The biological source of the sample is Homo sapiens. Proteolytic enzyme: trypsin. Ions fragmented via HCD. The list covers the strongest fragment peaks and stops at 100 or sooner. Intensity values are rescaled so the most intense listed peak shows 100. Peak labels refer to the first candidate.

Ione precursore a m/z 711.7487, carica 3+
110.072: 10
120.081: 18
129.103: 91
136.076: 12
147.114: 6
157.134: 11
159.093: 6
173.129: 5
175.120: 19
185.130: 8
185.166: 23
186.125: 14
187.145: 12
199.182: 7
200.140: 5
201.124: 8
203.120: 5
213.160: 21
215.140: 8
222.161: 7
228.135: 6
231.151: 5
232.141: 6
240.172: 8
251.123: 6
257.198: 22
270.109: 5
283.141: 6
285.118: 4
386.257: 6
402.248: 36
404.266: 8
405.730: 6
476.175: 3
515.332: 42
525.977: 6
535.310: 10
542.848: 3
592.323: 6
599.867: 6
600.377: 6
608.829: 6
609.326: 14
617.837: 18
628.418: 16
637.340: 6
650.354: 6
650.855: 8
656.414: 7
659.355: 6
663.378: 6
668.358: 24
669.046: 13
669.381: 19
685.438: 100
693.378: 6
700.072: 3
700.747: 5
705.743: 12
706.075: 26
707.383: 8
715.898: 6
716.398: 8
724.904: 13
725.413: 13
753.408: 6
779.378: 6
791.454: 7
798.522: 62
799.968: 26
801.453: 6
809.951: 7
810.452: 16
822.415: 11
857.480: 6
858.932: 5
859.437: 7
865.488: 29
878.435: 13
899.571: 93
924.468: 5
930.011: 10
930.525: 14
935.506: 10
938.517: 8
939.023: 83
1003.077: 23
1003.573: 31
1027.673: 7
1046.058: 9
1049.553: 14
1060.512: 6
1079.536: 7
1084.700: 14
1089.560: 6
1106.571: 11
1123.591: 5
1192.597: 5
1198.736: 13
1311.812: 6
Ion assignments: 685.438 -> y_7, 899.571 -> y_9, 129.103 -> b_2++, 939.023 -> y_18++, 798.522 -> y_8, 515.332 -> y_5, 402.248 -> y_4, 1003.573 -> y_19++ 13C, 865.488 -> y_17++, 799.968 -> y_16++, 706.075 -> parent-NH3+++, 668.358 -> b_12++, 1003.077 -> y_19++, 257.198 -> b_2, 669.381 -> y_19+++ 13C, 175.120 -> y_1, 617.837 -> b_11++, 120.081 -> immonium F, 628.418 -> y_6, 186.125 -> internal-GK, 1049.553 -> b_9, 609.326 -> b_11-NH3++, 1198.736 -> y_12, 669.046 -> y_19+++, 724.904 -> b_13++, 705.743 -> parent-H2O+++, 187.145 -> internal-TL-CO, 822.415 -> b_7, 1106.571 -> b_10, 935.506 -> b_8, 535.310 -> b_4, 930.011 -> y_18-H2O++, 240.172 -> b_2-NH3, 716.398 -> b_13-H2O++ 13C, 404.266 -> b_3, 215.140 -> internal-TL, 656.414 -> y_13++, 791.454 -> y_16-NH3++, 809.951 -> b_15++, 1027.673 -> y_10, 659.355 -> b_12-H2O++, 715.898 -> b_13-H2O++, 386.257 -> b_3-H2O, 608.829 -> b_11-H2O++, 599.867 -> y_12++, 232.141 -> y_2, 693.378 -> b_6, 228.135 -> internal-LN, 1311.812 -> y_13, 753.408 -> b_14++, 200.140 -> internal-LN-CO, 542.848 -> y_11++
Ranking:
1. KKFMGTELNGKTLGILGLGR 99%
Modified residues: none | Molecular formula: C95H165N27O26S | Monoisotopic mass: 2132.2140 Da | Intensity explained: 74% | Bond coverage: 17 of 19